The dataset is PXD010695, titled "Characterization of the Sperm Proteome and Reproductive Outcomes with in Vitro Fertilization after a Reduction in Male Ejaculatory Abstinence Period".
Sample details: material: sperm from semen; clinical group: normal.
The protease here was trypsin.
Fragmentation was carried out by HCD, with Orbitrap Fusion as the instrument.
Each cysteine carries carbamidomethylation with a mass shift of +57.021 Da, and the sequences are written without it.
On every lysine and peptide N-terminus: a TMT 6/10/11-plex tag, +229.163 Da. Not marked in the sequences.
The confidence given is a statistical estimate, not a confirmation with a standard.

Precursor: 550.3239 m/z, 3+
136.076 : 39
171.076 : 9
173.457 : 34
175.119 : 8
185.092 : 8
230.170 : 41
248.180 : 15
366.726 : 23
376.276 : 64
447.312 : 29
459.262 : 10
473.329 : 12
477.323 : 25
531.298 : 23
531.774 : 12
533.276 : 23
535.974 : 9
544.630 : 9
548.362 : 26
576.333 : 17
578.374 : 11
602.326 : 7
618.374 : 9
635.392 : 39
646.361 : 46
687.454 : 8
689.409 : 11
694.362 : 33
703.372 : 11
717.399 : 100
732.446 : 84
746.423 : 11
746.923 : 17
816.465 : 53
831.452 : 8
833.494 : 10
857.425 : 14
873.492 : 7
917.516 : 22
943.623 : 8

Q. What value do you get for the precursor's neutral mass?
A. First m/z − 1.00728, then × 3: 1647.950 Da.

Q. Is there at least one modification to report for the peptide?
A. No, there is none to report.

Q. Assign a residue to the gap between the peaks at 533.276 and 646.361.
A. Delta = 113.085; match: leucine or isoleucine (L/I) (residue mass 113.084).

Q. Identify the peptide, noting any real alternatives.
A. SSELAVTPSTAK (0.99)

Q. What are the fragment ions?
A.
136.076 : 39 ?
171.076 : 9 ?
173.457 : 34 ?
175.119 : 8 ?
185.092 : 8 int(PS)
230.170 : 41 tag ion
248.180 : 15 ?
366.726 : 23 y5^2
376.276 : 64 y1
447.312 : 29 y2
459.262 : 10 ?
473.329 : 12 ?
477.323 : 25 ?
531.298 : 23 ?
531.774 : 12 ?
533.276 : 23 b3
535.974 : 9 ?
544.630 : 9 ?
548.362 : 26 y3
576.333 : 17 ?
578.374 : 11 ?
602.326 : 7 ?
618.374 : 9 ?
635.392 : 39 y4
646.361 : 46 b4
687.454 : 8 ?
689.409 : 11 ?
694.362 : 33 ?
703.372 : 11 ?
717.399 : 100 b5
732.446 : 84 y5
746.423 : 11 ?
746.923 : 17 ?
816.465 : 53 b6
831.452 : 8 ?
833.494 : 10 y6
857.425 : 14 ?
873.492 : 7 ?
917.516 : 22 b7
943.623 : 8 ?

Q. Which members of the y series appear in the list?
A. y1, y2, y3, y4, y5 and y6.

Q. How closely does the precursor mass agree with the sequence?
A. Theory gives m/z 550.3222; the error is then +3.0 ppm.